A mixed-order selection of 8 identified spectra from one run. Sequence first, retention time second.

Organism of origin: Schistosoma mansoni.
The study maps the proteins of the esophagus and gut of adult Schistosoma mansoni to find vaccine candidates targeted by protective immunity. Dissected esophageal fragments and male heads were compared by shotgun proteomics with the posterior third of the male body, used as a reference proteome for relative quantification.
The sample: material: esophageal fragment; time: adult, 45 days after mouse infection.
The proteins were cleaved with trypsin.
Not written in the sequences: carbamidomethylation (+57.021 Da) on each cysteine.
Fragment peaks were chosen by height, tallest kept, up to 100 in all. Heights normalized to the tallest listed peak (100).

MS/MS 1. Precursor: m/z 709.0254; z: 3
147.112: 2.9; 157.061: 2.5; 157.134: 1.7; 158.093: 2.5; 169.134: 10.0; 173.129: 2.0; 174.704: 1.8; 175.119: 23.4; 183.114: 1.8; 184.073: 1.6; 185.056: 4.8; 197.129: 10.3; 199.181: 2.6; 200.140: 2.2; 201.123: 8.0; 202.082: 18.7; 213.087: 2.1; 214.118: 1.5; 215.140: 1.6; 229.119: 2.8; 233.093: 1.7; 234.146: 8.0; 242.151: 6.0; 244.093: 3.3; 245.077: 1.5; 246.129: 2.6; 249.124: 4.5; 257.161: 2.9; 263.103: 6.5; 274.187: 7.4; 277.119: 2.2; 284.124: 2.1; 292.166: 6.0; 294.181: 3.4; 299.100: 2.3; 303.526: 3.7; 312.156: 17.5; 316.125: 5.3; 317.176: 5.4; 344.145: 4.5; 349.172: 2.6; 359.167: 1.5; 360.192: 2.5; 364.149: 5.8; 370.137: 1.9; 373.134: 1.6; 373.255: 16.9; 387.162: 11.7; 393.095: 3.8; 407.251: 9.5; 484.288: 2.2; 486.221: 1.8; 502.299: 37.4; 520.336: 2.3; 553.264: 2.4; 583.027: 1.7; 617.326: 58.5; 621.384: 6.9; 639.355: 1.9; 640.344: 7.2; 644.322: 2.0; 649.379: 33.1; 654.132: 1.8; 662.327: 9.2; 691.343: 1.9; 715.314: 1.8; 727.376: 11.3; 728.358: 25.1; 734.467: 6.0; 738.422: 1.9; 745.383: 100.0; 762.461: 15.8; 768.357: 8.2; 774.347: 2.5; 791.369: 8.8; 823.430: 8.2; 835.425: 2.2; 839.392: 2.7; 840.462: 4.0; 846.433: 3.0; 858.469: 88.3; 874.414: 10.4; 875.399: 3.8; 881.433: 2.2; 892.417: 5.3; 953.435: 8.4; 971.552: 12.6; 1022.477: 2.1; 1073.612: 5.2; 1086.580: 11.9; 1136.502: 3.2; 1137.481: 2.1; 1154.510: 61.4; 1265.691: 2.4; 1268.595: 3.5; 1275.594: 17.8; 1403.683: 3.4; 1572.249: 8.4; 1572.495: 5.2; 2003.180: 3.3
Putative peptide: SNNAKFETFDILQDEVVR (very high, 99%)
Interpreted peaks: [(745.38, "y6"), (858.47, "y7"), (1154.51, "b10"), (617.33, "y5"), (502.30, "y4"), (728.36, "y6-NH3"), (175.12, "y1"), (202.08, "b2"), (373.26, "y3"), (971.55, "y8"), (1086.58, "y9"), (387.16, "b4"), (727.38, "y6-H2O"), (874.41, "b8-H2O"), (662.33, "b6"), (791.37, "b7"), (201.12, "int DI-CO"), (274.19, "y2"), (263.10, "int FD"), (242.15, "int LQ"), (364.15, "int TFD"), (892.42, "b8"), (316.13, "b3"), (185.06, "b2-NH3"), (249.12, "b5-H2O++"), (344.15, "int DEV"), (840.46, "y7-H2O"), (244.09, "int QD"), (1136.50, "b10-H2O"), (257.16, "y2-NH3"), (229.12, "int DI"), (158.09, "y1-NH3"), (774.35, "b7-NH3"), (299.10, "b3-NH3"), (200.14, "int AK"), (484.29, "y4-H2O"), (277.12, "int FE"), (1137.48, "b10-NH3"), (370.14, "b4-NH3"), (486.22, "int LQDE"), (373.13, "int QDE"), (184.07, "b2-H2O"), (245.08, "int DE"), (359.17, "a4")]
Elution time: 59.4 minutes

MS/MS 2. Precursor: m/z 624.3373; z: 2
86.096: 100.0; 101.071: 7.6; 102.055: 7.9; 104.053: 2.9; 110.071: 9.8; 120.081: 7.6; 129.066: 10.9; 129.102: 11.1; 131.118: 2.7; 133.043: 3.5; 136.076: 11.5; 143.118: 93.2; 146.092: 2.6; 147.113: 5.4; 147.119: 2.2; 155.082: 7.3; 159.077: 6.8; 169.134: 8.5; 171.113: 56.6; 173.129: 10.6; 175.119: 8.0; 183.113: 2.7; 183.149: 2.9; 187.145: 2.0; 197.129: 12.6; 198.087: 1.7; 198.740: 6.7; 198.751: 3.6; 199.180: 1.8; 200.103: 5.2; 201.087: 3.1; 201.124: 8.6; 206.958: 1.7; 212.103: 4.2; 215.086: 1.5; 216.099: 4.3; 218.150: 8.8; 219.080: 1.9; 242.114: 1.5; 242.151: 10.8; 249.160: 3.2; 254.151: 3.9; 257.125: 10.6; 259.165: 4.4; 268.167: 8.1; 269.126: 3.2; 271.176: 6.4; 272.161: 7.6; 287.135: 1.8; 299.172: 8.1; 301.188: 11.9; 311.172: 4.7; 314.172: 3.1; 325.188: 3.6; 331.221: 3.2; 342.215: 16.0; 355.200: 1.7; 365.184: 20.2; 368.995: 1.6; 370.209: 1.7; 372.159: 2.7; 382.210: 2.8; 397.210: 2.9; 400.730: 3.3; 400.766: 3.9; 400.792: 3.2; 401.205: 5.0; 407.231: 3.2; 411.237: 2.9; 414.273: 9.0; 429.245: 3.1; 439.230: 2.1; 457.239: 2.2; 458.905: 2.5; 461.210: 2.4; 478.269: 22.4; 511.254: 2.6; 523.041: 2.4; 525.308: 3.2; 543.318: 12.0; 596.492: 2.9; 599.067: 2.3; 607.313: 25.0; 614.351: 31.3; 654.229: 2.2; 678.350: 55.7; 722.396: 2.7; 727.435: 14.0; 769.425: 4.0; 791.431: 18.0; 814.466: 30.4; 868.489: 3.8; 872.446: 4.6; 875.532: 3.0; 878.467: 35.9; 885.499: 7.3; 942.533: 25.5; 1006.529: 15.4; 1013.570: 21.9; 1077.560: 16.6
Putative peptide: GIAGASLAEIM[Oxidation]AK (very high, 99%)
Interpreted peaks: [(86.10, "imm. L/I"), (143.12, "a2"), (171.11, "b2"), (678.35, "y6"), (878.47, "y8"), (614.35, "y6-CH4SO"), (814.47, "y8-CH4SO"), (942.53, "y10-CH4SO"), (607.31, "y5"), (478.27, "y4"), (1013.57, "y11-CH4SO"), (365.18, "y3"), (791.43, "y7"), (1077.56, "y11"), (342.22, "a5"), (1006.53, "y10"), (727.44, "y7-CH4SO"), (543.32, "y5-CH4SO"), (301.19, "y3-CH4SO"), (129.10, "y1-H2O"), (129.07, "int AG"), (242.15, "b3"), (414.27, "y4-CH4SO"), (218.15, "y2"), (201.12, "y2-NH3"), (299.17, "b4"), (102.06, "imm. E"), (101.07, "int AG-CO"), (885.50, "y9-CH4SO"), (271.18, "a4"), (147.11, "y1"), (200.10, "int AGA"), (401.21, "int SLAE"), (216.10, "int GAS"), (314.17, "int LAE"), (201.09, "int AE"), (429.25, "a6"), (104.05, "imm. M"), (461.21, "int AEIM[Oxidation]"), (457.24, "b6"), (439.23, "b6-H2O"), (219.08, "int M[Oxidation]A"), (287.14, "int AGAS"), (198.09, "int GAS-H2O"), (370.21, "b5")]
Probable second peptide in the scan: TGLINGSGTAEVSLEVGHK (3+, m/z 623.66): b2 159.08, b3 272.16, y7 769.43, y8 868.49, b10 872.45
Elution time: 46.0 minutes

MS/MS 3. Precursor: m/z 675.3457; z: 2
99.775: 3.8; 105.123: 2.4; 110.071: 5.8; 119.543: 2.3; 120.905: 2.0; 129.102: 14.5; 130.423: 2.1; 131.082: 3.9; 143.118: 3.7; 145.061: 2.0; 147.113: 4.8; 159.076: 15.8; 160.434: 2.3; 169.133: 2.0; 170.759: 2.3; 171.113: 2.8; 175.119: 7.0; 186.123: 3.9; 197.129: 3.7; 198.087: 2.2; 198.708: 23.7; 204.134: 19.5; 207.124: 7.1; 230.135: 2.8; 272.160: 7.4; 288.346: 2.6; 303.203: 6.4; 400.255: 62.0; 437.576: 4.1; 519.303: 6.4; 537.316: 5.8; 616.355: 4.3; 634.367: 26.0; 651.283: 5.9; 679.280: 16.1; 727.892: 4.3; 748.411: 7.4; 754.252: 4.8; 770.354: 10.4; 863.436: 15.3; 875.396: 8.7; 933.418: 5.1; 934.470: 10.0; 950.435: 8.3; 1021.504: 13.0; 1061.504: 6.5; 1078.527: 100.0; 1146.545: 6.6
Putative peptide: TGIGSADNPHPVGK (very high, 99%)
Interpreted peaks: [(1078.53, "y11"), (400.26, "y4"), (634.37, "y6"), (204.13, "y2"), (159.08, "b2"), (863.44, "y8"), (129.10, "y1-H2O"), (1021.50, "y10"), (934.47, "y9"), (950.44, "b10"), (272.16, "b3"), (748.41, "y7"), (1146.55, "b12"), (1061.50, "y11-NH3"), (303.20, "y3"), (537.32, "y5"), (110.07, "imm. H"), (147.11, "y1"), (131.08, "a2"), (186.12, "y2-H2O"), (197.13, "int PV"), (143.12, "int GI-CO"), (171.11, "int GI"), (169.13, "int PV-CO"), (145.06, "int GS")]
Elution time: 22.6 minutes

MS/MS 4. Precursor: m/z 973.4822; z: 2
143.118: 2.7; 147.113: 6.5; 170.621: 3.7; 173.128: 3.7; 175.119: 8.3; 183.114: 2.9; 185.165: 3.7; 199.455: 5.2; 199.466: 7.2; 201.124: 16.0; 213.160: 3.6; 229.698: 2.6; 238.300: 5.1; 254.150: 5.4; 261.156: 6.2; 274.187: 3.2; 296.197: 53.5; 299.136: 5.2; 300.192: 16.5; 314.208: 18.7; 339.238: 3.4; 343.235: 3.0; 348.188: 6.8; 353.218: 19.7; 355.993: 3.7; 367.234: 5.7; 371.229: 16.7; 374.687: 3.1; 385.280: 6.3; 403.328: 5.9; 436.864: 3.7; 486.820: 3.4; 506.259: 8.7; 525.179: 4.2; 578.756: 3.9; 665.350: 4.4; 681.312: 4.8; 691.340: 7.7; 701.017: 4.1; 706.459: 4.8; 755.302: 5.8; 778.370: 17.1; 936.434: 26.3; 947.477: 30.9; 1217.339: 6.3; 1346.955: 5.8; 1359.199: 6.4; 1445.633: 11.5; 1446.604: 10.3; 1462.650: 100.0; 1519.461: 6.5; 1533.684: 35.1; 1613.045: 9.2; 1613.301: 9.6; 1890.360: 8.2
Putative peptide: LSLVAPSNNNSASGQSASNK (very high, 99%)
Interpreted peaks: [(1462.65, "y15"), (296.20, "b3-H2O"), (1533.68, "y16"), (936.43, "y10"), (314.21, "b3"), (778.37, "y8"), (371.23, "int SLVA"), (300.19, "int SLV"), (201.12, "b2"), (1445.63, "y15-NH3"), (506.26, "y5"), (691.34, "y7"), (348.19, "y3"), (147.11, "y1"), (261.16, "y2"), (299.14, "int PSN"), (185.17, "int LV-CO"), (173.13, "a2"), (213.16, "int LV"), (183.11, "b2-H2O")]
Elution time: 34.1 minutes

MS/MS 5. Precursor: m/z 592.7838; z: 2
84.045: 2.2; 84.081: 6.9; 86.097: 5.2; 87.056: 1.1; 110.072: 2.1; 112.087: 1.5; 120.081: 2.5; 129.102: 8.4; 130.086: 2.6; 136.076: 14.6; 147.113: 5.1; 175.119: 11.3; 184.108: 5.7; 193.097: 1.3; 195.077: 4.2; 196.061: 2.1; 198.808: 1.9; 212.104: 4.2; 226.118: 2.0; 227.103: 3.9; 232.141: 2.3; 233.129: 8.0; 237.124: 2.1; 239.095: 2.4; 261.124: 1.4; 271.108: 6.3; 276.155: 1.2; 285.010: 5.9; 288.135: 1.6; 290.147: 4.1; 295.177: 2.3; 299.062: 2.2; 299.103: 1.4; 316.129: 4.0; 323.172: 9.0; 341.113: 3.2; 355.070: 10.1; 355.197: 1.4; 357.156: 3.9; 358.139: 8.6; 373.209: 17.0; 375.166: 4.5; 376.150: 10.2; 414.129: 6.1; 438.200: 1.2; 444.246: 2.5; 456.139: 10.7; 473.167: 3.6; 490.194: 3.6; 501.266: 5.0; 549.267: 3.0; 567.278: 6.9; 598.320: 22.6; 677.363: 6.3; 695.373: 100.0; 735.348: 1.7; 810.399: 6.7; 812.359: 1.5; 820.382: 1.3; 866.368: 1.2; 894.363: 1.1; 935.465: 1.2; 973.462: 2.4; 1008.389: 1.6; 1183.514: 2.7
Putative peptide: NPYDPPGAPEK (very high, 99%)
Interpreted peaks: [(695.37, "y7"), (598.32, "y6"), (373.21, "y3"), (136.08, "imm. Y"), (376.15, "int PYD"), (323.17, "int PPGA"), (358.14, "b3-NH3"), (129.10, "y1-H2O"), (233.13, "int PY-CO"), (84.08, "imm. K-NH3"), (810.40, "y8"), (677.36, "y7-H2O"), (184.11, "a2"), (147.11, "y1"), (501.27, "y5"), (375.17, "b3"), (195.08, "b2-NH3"), (212.10, "b2"), (227.10, "int PE"), (357.16, "b3-H2O"), (490.19, "b4"), (473.17, "b4-NH3"), (549.27, "int PPGAPE"), (130.09, "y1-NH3"), (444.25, "y4"), (973.46, "y9"), (84.05, "imm. E-H2O"), (226.12, "int PGA"), (812.36, "b8"), (355.20, "y3-H2O"), (261.12, "int PY"), (276.16, "y2"), (87.06, "a1")]
Elution time: 28.7 minutes

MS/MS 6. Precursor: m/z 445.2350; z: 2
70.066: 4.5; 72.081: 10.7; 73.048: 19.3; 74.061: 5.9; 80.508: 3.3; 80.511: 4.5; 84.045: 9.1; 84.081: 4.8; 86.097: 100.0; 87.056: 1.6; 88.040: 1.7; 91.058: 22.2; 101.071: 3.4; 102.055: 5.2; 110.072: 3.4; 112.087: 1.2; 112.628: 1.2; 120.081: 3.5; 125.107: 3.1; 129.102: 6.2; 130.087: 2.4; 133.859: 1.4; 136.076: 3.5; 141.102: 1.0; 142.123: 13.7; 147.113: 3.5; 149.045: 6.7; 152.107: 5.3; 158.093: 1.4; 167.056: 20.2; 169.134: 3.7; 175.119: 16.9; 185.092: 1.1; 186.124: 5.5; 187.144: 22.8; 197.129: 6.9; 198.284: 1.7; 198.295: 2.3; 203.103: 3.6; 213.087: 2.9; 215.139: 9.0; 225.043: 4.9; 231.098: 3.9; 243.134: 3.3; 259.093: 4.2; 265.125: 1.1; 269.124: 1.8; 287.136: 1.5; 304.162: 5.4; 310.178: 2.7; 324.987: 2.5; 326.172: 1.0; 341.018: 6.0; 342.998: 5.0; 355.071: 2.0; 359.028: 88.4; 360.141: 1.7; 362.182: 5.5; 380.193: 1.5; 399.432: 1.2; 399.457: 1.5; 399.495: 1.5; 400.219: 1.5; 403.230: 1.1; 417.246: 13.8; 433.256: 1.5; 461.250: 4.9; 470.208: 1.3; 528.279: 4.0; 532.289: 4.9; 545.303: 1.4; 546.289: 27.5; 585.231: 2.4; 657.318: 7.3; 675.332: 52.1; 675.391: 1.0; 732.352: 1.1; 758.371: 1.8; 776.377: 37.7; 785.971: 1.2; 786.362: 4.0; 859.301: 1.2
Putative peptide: LTEELER (very high, 99%)
Interpreted peaks: [(86.10, "imm. L/I"), (675.33, "y5"), (776.38, "y6"), (546.29, "y4"), (187.14, "a2"), (175.12, "y1"), (417.25, "y3"), (84.05, "imm. E-H2O"), (215.14, "b2"), (657.32, "y5-H2O"), (197.13, "b2-H2O"), (74.06, "imm. T"), (304.16, "y2"), (102.06, "imm. E"), (259.09, "int EE"), (528.28, "y4-H2O"), (231.10, "int TE"), (203.10, "int TE-CO"), (243.13, "int EL"), (213.09, "int TE-H2O"), (758.37, "y6-H2O"), (360.14, "int TEE"), (287.14, "y2-NH3"), (400.22, "y3-NH3"), (158.09, "y1-NH3"), (112.09, "imm. R-NH3"), (326.17, "b3-H2O")]
Elution time: 27.0 minutes

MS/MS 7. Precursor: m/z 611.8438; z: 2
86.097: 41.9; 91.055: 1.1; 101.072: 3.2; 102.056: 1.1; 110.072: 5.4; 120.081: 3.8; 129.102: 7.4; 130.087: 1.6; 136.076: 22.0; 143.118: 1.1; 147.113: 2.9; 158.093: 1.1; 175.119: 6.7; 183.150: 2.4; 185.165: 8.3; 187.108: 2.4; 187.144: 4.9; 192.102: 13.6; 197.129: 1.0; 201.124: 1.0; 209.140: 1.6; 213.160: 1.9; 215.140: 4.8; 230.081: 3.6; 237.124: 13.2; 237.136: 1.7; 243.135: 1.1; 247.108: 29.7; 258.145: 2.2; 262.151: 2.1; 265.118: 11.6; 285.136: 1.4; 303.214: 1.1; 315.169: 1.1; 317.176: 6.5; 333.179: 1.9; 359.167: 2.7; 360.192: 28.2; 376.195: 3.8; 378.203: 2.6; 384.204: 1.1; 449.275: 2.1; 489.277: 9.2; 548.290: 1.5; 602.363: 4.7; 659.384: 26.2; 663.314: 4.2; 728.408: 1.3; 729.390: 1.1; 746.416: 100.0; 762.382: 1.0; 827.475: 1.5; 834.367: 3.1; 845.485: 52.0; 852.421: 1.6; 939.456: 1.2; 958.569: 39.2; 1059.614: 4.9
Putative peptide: YTLVSGIINSR (very high, 99%)
Interpreted peaks: [(746.42, "y7"), (845.49, "y8"), (86.10, "imm. L/I"), (958.57, "y9"), (247.11, "b2-H2O"), (360.19, "b3-H2O"), (659.38, "y6"), (136.08, "imm. Y"), (237.12, "a2"), (265.12, "b2"), (489.28, "y4"), (185.17, "int LV-CO"), (175.12, "y1"), (187.14, "int TL-CO"), (1059.61, "y10"), (215.14, "int TL"), (602.36, "y5"), (376.20, "y3"), (359.17, "y3-NH3"), (378.20, "b3"), (187.11, "int VS"), (258.15, "int SGI"), (262.15, "y2"), (213.16, "int LV"), (827.48, "y8-H2O"), (728.41, "y7-H2O"), (729.39, "y7-NH3"), (315.17, "int INS"), (158.09, "y1-NH3"), (197.13, "int TL-H2O")]
Elution time: 51.7 minutes

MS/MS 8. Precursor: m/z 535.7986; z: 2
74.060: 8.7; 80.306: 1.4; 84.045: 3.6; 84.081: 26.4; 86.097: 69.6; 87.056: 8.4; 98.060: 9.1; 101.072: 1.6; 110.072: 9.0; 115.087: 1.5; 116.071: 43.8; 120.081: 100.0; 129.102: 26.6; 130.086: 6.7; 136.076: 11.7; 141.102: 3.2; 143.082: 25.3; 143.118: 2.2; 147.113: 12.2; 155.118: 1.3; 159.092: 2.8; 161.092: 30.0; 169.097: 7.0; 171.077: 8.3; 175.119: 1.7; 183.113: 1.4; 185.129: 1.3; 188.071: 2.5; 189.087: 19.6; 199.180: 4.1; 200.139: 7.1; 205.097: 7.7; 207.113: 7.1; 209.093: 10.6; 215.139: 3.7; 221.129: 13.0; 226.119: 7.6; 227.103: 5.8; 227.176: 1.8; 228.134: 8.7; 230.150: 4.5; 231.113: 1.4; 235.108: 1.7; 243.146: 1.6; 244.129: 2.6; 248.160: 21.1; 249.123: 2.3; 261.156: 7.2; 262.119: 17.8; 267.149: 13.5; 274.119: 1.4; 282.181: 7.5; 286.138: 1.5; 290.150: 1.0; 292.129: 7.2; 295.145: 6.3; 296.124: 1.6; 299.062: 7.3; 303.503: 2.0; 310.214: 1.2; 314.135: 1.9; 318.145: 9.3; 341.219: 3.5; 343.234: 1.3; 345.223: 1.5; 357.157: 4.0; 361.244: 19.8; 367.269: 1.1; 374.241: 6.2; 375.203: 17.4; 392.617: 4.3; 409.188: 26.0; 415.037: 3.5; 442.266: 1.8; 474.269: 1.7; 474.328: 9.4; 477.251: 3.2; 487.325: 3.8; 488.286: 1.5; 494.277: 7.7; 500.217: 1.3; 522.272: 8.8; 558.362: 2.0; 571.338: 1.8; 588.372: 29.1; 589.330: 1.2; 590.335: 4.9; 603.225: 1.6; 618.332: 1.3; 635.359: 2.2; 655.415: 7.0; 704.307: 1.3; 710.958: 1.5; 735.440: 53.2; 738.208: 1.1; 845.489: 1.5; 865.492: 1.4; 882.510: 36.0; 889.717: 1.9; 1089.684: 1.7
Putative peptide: STFFNILTK (very high, 99%)
Interpreted peaks: [(120.08, "imm. F"), (86.10, "imm. L/I"), (735.44, "y6"), (882.51, "y7"), (161.09, "a2"), (588.37, "y5"), (129.10, "y1-H2O"), (84.08, "imm. K-NH3"), (409.19, "int FFN"), (248.16, "y2"), (361.24, "y3"), (189.09, "b2"), (262.12, "int FN"), (375.20, "int FNI"), (267.15, "int FF-CO"), (221.13, "int TF-CO"), (147.11, "y1"), (474.33, "y4"), (318.15, "b3-H2O"), (522.27, "int FFNI"), (74.06, "imm. T"), (228.13, "int NI"), (87.06, "imm. N"), (171.08, "b2-H2O"), (200.14, "int NI-CO"), (130.09, "y1-NH3"), (295.15, "int FF"), (230.15, "y2-H2O"), (199.18, "int IL-CO"), (215.14, "int LT"), (341.22, "int NIL"), (249.12, "int TF"), (227.18, "int IL"), (442.27, "int NILT"), (488.29, "int FNIL"), (231.11, "int TF-H2O"), (343.23, "y3-H2O")]
Elution time: 60.7 minutes